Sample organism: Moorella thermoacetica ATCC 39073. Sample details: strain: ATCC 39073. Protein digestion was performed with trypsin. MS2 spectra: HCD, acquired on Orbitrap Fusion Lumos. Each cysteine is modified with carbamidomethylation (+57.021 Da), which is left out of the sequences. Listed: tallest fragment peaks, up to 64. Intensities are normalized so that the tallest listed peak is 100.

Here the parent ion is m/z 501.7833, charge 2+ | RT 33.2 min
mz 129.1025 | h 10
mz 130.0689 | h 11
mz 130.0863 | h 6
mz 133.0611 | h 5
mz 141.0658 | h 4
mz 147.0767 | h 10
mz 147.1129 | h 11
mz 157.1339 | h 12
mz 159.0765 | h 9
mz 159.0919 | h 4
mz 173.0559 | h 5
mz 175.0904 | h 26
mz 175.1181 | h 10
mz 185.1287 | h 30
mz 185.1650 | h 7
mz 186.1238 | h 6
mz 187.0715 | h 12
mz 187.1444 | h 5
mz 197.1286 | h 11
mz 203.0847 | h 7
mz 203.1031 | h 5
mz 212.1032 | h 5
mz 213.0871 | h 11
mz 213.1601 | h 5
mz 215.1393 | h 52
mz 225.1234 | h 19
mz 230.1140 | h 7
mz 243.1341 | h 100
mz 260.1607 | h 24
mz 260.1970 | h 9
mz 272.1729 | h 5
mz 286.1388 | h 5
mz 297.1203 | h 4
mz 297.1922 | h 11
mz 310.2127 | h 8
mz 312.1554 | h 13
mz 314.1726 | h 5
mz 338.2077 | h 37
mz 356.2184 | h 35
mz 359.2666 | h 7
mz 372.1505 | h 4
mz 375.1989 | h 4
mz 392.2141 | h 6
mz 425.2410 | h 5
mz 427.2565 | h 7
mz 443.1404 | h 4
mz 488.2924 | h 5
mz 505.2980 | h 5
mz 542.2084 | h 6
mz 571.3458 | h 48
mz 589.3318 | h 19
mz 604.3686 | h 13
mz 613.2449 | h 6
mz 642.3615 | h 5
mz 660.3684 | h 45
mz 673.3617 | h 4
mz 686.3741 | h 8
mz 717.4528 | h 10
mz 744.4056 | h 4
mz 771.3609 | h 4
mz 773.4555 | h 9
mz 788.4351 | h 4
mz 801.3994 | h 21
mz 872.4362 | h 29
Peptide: AGTIATLAER (very likely)
Modifications: none
Formula: C42H75N13O15
Theoretical neutral mass: 1001.5506 Da
Matched intensity: 12%
Bond coverage: 5 of 9
Neutral mass: 1001.552 Da
Stretches of unproven order: A1-T3, T6-L7, A8-E9
Matched peaks: 175.1181: y1, 212.1032: b3-H2O, 230.1140: b3, 375.1989: y3, 589.3318: y5, 642.3615: y6-H2O, 660.3684: y6, 773.4555: y7
Probable second peptide in the scan: GEVIVITSGK, 2+, precursor 501.80. Ions: 147.1129: y1, 187.0715: b2, 286.1388: b3, 392.2141: y4, 505.2980: y5, 604.3686: y6, 717.4528: y7